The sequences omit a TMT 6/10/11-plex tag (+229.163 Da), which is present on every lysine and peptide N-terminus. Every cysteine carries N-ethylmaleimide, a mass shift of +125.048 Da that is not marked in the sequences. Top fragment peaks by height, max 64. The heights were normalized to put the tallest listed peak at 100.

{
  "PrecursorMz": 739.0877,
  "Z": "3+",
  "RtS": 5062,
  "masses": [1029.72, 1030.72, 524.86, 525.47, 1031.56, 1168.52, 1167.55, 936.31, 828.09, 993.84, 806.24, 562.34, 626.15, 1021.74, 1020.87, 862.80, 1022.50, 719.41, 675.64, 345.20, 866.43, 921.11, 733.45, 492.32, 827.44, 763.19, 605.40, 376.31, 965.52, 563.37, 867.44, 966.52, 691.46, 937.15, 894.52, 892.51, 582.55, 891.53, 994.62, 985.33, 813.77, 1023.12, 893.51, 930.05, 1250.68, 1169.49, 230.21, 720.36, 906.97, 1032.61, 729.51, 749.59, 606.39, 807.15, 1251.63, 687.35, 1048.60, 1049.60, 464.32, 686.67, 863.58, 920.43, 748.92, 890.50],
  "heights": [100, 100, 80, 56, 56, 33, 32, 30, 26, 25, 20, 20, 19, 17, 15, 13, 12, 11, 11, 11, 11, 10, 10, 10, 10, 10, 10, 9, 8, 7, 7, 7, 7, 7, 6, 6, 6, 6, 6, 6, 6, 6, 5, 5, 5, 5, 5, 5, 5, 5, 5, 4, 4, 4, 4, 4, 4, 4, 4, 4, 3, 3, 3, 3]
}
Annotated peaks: 376.31 [y1 +K] | 562.34 [y2 +W] | 691.46 [y3 +E] | 1048.60 [y4 +K] | 524.86 [y4 2+] | 1250.68 [y6 +SD] | 626.15 [y6 2+] | 675.64 [y7 2+ +V] | 748.92 [y8 2+ +F] | 806.24 [y9 2+ +N] | 862.80 [y10 2+ +I] | 936.31 [y11 2+ +F] | 345.20 [b1 +D] | 492.32 [b2 +F] | 605.40 [b3 +I] | 719.41 [b4 +N] | 866.43 [b5 +F] | 965.52 [b6 +V] | 1167.55 [b8 +SD] | 763.19 [b9 2+ +K] | 827.44 [b10 2+ +E] | 920.43 [b11 2+ +W] | 464.32 [a2] | 733.45 [precursor-H2O 3+] | 563.37 [y2 isotope] | 606.39 [b3 isotope] | 720.36 [b4 isotope] | 867.44 [b5 isotope] | 1251.63 [y6 isotope]
Candidates: {"DFINFVSDKEWK": "high"}
Theoretical neutral mass: 2214.2293 Da | Intensity explained: 40% | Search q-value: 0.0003 | Protein match: Thioredoxin-related transmembrane protein 1 (Tmx1, Q8VBT0) | Location: 122-133 | Protein's organism: Mus musculus | Precursor neutral mass: 2214.241 Da | Residues whose order the peaks leave open: S7-D8

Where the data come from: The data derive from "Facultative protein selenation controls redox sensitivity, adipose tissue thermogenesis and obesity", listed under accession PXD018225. This one is from Mus musculus. Proteins were proteolysed with trypsin. Measured on LTQ Orbitrap Velos (CID). Fragment masses are of low resolution, good to about 0.5 m/z.